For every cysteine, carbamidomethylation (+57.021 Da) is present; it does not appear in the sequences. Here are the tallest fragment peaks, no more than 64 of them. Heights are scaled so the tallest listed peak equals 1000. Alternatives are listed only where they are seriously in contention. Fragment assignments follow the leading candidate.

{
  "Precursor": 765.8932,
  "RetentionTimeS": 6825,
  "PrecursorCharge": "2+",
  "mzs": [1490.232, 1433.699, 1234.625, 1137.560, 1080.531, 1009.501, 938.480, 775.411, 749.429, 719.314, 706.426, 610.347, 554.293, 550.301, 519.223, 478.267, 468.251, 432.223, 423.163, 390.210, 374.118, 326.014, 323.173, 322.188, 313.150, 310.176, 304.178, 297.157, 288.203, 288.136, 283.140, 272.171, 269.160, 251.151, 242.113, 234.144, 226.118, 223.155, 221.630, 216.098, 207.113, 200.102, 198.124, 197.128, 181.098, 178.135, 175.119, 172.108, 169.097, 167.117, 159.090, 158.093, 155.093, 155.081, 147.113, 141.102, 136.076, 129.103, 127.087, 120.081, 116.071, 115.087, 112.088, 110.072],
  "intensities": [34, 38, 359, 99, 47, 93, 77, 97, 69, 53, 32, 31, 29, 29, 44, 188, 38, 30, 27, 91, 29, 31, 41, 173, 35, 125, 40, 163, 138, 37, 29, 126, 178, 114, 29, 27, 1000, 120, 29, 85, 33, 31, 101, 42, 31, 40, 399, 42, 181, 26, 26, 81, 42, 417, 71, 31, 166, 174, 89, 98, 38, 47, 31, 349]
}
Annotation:
- y1, 175.119
- y2, 288.203
- y7, 775.411
- y8, 938.480
- y9, 1009.501
- y10, 1080.531
- y11, 1137.560
- y12, 1234.625
- y15, 1433.699
- b2, 155.081
- b3, 226.118
- b4, 297.157
- y1-NH3, 158.093
- a2, 127.087
- a3, 198.124
- a4, 269.160
- internal AP-CO, 141.102
- internal AP, 169.097
- internal GAA, 200.102
- immonium R-NH3, 112.088
- immonium Y, 136.076
Plausible peptides:
* PGAAPGAAYGMAVELR, 0.99
Modified residues: none
Chemical formula: C67H107N19O20S
Calculated mass: 1529.7660 Da
Explained intensity: 57%
Backbone bonds with an ion: 11 of 15

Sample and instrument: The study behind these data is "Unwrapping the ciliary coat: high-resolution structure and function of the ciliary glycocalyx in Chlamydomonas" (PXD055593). The sample was taken from Chlamydomonas reinhardtii. The sample: strain: M32; genotype: wild type; material: isolated cilia. The proteins had been digested by trypsin. Spectra were acquired by HCD fragmentation; the instrument was Q Exactive HF.